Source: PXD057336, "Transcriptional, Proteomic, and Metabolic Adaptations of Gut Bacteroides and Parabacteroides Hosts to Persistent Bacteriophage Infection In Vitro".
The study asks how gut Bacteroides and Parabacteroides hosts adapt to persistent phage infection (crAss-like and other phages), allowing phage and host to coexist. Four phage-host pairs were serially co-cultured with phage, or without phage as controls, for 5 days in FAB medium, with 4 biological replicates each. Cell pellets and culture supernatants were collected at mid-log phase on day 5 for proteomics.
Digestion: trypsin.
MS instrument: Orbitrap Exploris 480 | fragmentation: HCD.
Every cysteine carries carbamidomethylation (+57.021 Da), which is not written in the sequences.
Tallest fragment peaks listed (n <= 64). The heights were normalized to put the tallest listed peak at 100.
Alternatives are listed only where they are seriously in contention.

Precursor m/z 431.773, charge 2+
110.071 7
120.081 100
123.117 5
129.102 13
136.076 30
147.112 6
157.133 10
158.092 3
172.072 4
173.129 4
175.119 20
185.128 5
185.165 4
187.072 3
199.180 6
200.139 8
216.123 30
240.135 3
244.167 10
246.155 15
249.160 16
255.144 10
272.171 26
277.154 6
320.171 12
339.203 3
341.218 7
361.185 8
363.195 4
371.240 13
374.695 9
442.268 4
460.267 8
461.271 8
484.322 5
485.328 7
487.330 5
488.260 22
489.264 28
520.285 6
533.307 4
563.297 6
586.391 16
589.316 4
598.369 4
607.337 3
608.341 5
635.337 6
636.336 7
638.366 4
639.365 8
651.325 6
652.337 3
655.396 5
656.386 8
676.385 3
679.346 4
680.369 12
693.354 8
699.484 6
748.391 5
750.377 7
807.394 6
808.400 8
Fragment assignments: y1-18 at 129.102; imm. Y at 136.076; y1 at 147.112; y4(2+) at 244.167; a2 at 249.160; b2 at 277.154; y4 at 487.330; y5 at 586.391; y6 at 699.484
ID: YLVIQVK - 90%
Chemical formula: C42H71N9O10
Monoisotopic mass: 861.5324 Da
Further peaks fit a co-eluting peptide: RYPAFGNLVPR, 3+, precursor 430.58. Ions: y1 at 175.119; y2 at 272.171; b2 at 320.171; y3 at 371.240; y4 at 484.322; b4 at 488.260; y5 at 598.369